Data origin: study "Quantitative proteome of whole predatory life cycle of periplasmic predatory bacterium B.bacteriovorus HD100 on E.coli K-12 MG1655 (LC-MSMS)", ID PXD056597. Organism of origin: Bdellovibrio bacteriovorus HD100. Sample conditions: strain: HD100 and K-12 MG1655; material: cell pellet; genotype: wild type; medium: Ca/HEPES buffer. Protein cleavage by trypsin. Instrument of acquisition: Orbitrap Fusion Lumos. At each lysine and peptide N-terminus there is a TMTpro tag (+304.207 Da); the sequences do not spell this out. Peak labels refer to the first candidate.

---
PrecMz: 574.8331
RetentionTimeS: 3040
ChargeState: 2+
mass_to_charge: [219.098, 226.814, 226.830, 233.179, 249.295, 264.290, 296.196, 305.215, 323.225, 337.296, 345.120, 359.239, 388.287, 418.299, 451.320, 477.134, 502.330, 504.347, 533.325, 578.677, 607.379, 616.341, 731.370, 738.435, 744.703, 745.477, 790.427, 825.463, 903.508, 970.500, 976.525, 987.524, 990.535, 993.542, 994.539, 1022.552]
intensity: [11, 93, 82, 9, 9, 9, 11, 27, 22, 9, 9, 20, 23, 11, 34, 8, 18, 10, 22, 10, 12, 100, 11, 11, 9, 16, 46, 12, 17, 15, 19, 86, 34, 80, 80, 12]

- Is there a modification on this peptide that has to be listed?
  No, none.

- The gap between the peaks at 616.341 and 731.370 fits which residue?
  The spacing comes out at 115.029. That corresponds to aspartate (D), residue mass 115.027.

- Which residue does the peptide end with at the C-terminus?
  R, that is, arginine.

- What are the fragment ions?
  359.239 y3+ +IAR, 616.341 y6+ +GAE, 731.370 y7+ +D, 418.299 b1+ +L, 533.325 b2+ +D, 790.427 b5+ +GAE, 903.508 b6+ +I, 305.215 whole tag

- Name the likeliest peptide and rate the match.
  LDGAEIAR
Est. probability: 0.90

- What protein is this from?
  Small ribosomal subunit protein uS3 (rpsC, Q6MJ20), residues 157 to 164.

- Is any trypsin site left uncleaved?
  No.